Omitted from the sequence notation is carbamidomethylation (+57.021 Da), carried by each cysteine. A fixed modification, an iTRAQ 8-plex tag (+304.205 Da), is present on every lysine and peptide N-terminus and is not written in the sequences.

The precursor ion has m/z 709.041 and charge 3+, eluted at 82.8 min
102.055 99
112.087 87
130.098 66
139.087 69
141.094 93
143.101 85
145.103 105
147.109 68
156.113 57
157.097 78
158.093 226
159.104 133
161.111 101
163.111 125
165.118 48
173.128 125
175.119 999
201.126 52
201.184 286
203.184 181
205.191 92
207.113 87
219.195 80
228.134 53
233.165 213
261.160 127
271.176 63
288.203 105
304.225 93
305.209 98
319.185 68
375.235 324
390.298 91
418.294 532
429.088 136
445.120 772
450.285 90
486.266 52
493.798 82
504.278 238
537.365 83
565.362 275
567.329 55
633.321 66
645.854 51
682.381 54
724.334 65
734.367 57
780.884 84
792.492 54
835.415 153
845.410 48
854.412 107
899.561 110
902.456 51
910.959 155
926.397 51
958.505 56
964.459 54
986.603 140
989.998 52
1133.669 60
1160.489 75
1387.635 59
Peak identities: 175.119 (y1+); 288.203 (y2+); 375.235 (y3+); 504.278 (y4+); 633.321 (y5+); 734.367 (y6+); 835.415 (y7+); 724.334 (y13++); 780.884 (y14++); 854.412 (y15++); 418.294 (b1+); 565.362 (b2+); 792.492 (b5+); 158.093 (y1-NH3+); 271.176 (y2-NH3+); 486.266 (y4-H2O+); 845.410 (y15-H2O++); 390.298 (a1+); 537.365 (a2+); 173.128 (int(LS-CO)); 201.126 (int(LS)); 228.134 (int(IGG)); 233.165 (int(FI-CO)); 261.160 (int(FI)); 102.055 (immonium E); 112.087 (immonium R-NH3); 305.209 (tag ion)
Proposed peptides:
- LFIGGLSFETTEESLR and a sodium ion in place of a proton (+21.982 Da), position not fixed by the fragments, probable, 90%
From protein: Heterogeneous nuclear ribonucleoproteins A2/B1 (Hnrnpa2b1, A7VJC2)

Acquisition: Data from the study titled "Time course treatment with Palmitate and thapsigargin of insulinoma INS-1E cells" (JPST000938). Sample origin: Rattus rattus. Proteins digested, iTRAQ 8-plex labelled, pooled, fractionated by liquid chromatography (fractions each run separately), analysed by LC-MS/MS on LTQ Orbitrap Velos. Recorded for this sample: material: INS-1E insulinoma cells; strain: INS-1E. Peptides were generated by digestion with trypsin. Fragmentation: HCD; instrument: LTQ Orbitrap Velos.